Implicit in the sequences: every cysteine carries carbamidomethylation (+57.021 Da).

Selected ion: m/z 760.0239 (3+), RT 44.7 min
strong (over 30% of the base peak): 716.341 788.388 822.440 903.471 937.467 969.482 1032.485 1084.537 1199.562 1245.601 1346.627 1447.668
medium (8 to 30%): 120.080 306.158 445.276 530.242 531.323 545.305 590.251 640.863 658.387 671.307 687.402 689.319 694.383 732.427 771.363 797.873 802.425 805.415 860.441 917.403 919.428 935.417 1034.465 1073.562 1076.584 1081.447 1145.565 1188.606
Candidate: LPEDAGTFTFDFDQYDLKR, 99%
Mods: none; Chemical formula: C104H148N24O34; Theoretical neutral mass: 2277.0590 Da; Bond coverage: 10 of 18; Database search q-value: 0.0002; Observed mass: 2277.050 Da; Residues the ladder does not order: L1-P2, E3-T7, D16-R19
Annotated peaks:
F immonium	120.080
y4	531.323
y5	694.383
y12(2+)	797.873
y6-17	805.415
y6	822.440
y7	937.467
y17(2+)	1034.465
y8	1084.537
y9	1199.562
y10	1346.627
y11	1447.668

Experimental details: The sample was obtained from Polytomella sp. SAG 198.80. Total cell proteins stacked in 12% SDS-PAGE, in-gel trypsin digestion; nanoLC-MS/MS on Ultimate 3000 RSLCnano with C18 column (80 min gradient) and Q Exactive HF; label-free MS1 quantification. Sample conditions: strain: SAG 198.80; material: cells; medium: HAP medium with acetate (1 gC/L); time: exponential growth phase. Digestion of the proteins employed trypsin. Tandem mass spectra were obtained on Q Exactive HF.